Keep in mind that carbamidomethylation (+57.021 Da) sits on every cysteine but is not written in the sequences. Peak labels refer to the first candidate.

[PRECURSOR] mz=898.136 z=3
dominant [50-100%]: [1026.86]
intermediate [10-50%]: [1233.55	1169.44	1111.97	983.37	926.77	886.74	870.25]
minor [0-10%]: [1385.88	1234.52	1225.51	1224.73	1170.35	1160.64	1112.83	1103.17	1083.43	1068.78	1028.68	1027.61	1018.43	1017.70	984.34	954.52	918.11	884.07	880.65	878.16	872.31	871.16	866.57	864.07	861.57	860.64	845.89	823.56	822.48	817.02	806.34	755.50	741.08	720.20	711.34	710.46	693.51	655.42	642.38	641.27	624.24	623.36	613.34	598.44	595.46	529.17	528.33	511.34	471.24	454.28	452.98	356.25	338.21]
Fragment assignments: 471.24 [b4], 528.33 [b5], 529.17 [b5 isotope], 613.34 [a6], 641.27 [b6], 642.38 [b6 isotope], 806.34 [y15 2+], 822.48 [y23 3+], 870.25 [y16 2+], 926.77 [y17 2+], 954.52 [b9], 983.37 [y18 2+], 1026.86 [y19 2+], 1083.43 [y20 2+], 1111.97 [y21 2+], 1169.44 [y22 2+], 1233.55 [y23 2+]
Match: [Delta:H(2)C(2)]-NSQDGISLIQTAEGALTETHAILQR
Est. probability: 0.85
Competing matches: -
Mods: an acetaldehyde adduct on the N-terminus | Calculated monoisotopic mass: 2691.3828 Da | Bond coverage: 9 of 24 | Source protein: Flagellin (hag, P02968) | Residues: 65-89 | Neutral mass: 2691.386 Da

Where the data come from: The sample under study is from Bacillus subtilis subsp. subtilis str. 168. Sample details: strain: 168 trp+; material: cells; extract: trypsin digest; method: LTQ Orbitrap Elite, CID. Protease: trypsin. Frag. method: CID. Expect fragment mass errors of up to 0.5 m/z.